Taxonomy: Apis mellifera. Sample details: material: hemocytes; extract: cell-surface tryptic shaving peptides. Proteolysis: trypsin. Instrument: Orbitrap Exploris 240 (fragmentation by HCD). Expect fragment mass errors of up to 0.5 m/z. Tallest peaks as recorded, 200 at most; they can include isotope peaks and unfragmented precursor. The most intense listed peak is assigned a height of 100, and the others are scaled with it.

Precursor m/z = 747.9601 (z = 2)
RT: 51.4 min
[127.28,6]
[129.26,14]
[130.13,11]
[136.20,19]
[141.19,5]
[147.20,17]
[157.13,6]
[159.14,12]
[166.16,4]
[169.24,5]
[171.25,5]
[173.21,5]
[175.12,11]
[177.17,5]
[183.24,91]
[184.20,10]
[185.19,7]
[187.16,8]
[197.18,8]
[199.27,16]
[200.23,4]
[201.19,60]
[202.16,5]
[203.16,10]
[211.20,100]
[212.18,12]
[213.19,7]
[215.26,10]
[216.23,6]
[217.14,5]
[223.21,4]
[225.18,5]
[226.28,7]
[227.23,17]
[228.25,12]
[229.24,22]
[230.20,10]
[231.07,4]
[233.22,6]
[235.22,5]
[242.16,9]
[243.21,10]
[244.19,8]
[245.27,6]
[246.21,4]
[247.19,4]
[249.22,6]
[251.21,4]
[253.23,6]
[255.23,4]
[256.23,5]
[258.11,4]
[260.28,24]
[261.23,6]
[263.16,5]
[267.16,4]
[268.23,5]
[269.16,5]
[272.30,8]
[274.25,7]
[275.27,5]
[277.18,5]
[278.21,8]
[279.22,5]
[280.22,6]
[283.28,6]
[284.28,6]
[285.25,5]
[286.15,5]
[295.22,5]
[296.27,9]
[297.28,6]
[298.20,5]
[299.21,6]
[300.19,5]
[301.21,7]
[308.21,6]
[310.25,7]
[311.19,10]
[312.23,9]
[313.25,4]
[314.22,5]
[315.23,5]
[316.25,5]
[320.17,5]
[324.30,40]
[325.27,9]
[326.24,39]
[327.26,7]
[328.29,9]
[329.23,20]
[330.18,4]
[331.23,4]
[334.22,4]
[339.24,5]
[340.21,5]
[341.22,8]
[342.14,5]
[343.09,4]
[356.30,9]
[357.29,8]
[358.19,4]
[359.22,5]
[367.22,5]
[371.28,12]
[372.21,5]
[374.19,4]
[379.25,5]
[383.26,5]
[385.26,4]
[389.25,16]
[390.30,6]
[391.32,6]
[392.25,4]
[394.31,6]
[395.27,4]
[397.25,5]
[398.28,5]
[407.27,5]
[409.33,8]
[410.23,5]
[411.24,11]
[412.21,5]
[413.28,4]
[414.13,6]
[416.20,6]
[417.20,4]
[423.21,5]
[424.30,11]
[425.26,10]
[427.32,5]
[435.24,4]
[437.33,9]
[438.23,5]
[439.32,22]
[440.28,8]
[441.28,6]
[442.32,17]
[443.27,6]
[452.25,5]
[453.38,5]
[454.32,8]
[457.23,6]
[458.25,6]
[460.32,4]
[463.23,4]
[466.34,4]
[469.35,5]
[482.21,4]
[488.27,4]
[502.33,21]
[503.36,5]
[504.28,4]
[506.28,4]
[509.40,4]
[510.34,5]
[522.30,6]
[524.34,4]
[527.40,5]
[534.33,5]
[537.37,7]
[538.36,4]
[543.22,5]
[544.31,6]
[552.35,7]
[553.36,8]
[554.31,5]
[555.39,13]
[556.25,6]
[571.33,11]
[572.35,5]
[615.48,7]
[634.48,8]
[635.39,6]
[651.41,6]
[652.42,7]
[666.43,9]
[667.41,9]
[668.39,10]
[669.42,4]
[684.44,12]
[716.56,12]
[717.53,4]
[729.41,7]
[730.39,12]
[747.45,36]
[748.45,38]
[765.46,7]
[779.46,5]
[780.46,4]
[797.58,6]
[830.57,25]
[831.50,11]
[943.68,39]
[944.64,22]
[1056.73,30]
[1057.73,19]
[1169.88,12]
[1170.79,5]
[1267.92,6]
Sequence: DLPLIINTLLELK (prob. 99%)
Formula: C70H123N15O20; Calculated monoisotopic mass: 1493.9069 Da; Mass error: -0.8 ppm; Matched intensity: 31%; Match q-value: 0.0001; Source protein: Nucleoporin NDC1 isoform X1 (LOC100576125, A0A7M7GX99); Taxon: Apis mellifera; Observed mass: 1493.906 Da
Assigned peaks: 211.20 -> b2-H2O, 201.19 -> a2, 326.24 -> b3, 943.68 -> y8, 1056.73 -> y9, 830.57 -> y7, 260.28 -> y2, 439.32 -> b4, 944.64 -> y8 iso1, 229.24 -> b2, 502.33 -> y4, 1057.73 -> y9 iso1, 147.20 -> y1, 389.25 -> y3, 129.26 -> y1-H2O, 1169.88 -> y10, 716.56 -> y6, 371.28 -> y3-H2O, 831.50 -> y7 iso1, 411.24 -> a4, 243.21 -> y2-NH3, 242.16 -> y2-H2O, 440.28 -> b4 iso1, 552.35 -> b5, 615.48 -> y5, 308.21 -> b3-H2O, 1170.79 -> y10 iso1, 503.36 -> y4 iso1, 779.46 -> b7, 717.53 -> y6 iso1